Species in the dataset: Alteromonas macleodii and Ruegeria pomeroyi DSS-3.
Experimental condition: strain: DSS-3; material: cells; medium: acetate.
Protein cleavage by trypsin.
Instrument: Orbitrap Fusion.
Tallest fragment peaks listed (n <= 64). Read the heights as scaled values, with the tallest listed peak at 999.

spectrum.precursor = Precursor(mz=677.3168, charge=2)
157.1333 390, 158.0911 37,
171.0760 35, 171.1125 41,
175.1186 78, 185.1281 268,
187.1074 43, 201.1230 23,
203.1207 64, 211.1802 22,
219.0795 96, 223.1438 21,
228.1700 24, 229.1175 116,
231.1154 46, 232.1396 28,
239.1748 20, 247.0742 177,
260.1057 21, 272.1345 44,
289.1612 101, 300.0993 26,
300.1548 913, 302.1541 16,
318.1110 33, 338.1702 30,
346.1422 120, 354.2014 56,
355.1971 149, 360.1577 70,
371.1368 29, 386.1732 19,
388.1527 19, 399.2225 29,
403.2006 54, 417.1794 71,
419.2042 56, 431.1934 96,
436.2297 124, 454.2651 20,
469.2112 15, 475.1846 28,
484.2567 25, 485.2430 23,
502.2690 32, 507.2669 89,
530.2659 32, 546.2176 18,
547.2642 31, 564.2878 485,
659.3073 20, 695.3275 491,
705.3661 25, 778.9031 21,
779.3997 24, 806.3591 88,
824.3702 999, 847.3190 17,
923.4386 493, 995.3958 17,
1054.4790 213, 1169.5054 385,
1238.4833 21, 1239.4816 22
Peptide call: ALDMVEMGAFGGR
Estimated confidence: 99%
Close rivals: nothing close
Mods: none; Precursor mass error: -2.0 ppm; Cleavages seen: 11 of 12; Protein: Spermidine/putrescine import ATP-binding protein PotA (potA, Q5LMU0); Organism: Ruegeria pomeroyi; Residues the ladder does not order: A1-L2
Labelled peaks:
157.1333  a_2
158.0911  y_1-NH3
175.1186  y_1
185.1281  b_2
201.1230  LD-CO internal
203.1207  MV-CO internal
219.0795  DM-CO internal
229.1175  LD internal
231.1154  MV internal
232.1396  y_2
247.0742  DM internal
260.1057  MGA internal
272.1345  y_3-NH3
289.1612  y_3
300.0993  EMG-H2O internal
300.1548  b_3
318.1110  EMG internal
346.1422  DMV internal
360.1577  LDM internal
403.2006  a_4
417.1794  VEMG internal
419.2042  y_4-NH3
431.1934  b_4
436.2297  y_4
475.1846  DMVE internal
502.2690  a_5
507.2669  y_5
530.2659  b_5
547.2642  y_6-NH3
564.2878  y_6
659.3073  b_6
695.3275  y_7
806.3591  y_8-H2O
824.3702  y_8
923.4386  y_9
1054.4790  y_10
1169.5054  y_11